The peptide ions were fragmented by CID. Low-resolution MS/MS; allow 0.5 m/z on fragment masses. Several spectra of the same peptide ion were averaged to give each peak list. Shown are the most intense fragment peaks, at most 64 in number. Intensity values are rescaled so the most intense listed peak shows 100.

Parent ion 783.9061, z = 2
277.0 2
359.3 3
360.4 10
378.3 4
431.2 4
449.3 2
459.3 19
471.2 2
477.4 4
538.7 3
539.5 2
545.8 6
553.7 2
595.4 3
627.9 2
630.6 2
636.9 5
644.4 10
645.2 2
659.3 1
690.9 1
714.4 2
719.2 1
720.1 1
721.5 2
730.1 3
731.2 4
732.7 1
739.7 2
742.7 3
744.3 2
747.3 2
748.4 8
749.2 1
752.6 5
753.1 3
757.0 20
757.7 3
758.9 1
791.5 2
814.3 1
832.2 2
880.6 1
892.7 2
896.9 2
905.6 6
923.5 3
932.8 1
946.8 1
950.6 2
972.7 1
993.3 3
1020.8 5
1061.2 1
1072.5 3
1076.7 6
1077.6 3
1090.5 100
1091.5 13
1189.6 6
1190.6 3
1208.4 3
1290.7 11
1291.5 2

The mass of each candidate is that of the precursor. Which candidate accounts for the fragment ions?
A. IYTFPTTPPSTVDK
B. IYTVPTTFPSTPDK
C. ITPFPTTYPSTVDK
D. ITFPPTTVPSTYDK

Option B, IYTVPTTFPSTPDK. Count of matched b and y ions: 5 for A, 16 for B, 3 for C and 2 for D.

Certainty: 99%
Ion assignments: y10 = 1090.5, b4-H2O = 459.3, y10 13C = 1091.5, y12 = 1290.7, b3-H2O = 360.4, y6 = 644.4, a7 = 748.4, b8-H2O = 905.6, y10++ = 545.8, y11 = 1189.6, b9 = 1020.8, b4 = 477.4, b3 = 378.3, y3 = 359.3, y10-H2O = 1072.5, b8 = 923.5, y11++ = 595.4, a4 = 449.3, y8 = 892.7, y12 13C = 1291.5